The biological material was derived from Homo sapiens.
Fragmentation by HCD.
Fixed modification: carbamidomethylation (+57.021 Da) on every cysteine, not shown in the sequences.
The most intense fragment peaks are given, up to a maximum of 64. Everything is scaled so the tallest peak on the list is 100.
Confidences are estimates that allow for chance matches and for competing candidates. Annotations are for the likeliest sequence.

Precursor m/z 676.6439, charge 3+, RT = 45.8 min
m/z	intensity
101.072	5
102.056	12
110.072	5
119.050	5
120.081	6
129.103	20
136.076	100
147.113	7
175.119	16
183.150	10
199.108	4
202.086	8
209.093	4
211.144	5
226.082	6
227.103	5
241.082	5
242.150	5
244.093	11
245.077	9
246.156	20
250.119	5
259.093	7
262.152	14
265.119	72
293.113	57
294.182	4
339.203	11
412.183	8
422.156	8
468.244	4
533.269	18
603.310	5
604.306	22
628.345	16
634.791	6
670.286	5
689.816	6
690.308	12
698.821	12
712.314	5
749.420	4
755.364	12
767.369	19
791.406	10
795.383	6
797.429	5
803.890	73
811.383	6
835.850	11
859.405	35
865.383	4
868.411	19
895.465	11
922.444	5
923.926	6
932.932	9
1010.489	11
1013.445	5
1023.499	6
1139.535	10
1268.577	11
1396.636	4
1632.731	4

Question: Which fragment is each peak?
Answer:
175.12 y_1 +R
246.16 y_2 +A
533.27 y_5 +SAE
604.31 y_6 +A
767.37 y_7 +Y
895.47 y_8 +K
1010.49 y_9 +D
1139.54 y_10 +E
1268.58 y_11 +E
634.79 y_11^2
1396.64 y_12 +Q
698.82 y_12^2
755.36 y_13^2 +L
803.89 y_14^2 +P
868.41 y_15^2 +E
932.93 y_16^2 +E
293.11 b_2 +YE
422.16 b_3 +E
689.82 y_12-H2O^2
690.31 y_12-NH3^2
795.38 y_14-NH3^2
859.41 y_15-H2O^2
923.93 y_16-H2O^2
265.12 a_2
183.15 PL-CO internal
199.11 EP-CO internal
209.09 EP-H2O internal
211.14 PL internal
227.10 EP internal
241.08 EE-H2O internal
242.15 LQ internal
245.08 ED internal
259.09 EE internal
339.20 PLQ internal
468.24 EPLQ internal
712.31 PLQEED internal
101.07 imm(Q)
102.06 imm(E)
136.08 imm(Y)

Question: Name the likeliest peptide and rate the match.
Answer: YEEPLQEEDKYASAEAR
How sure: very strong, 99%
Not ruled out: n/a

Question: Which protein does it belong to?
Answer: Very large A-kinase anchor protein (CRYBG3, Q68DQ2), residues 2003 to 2019.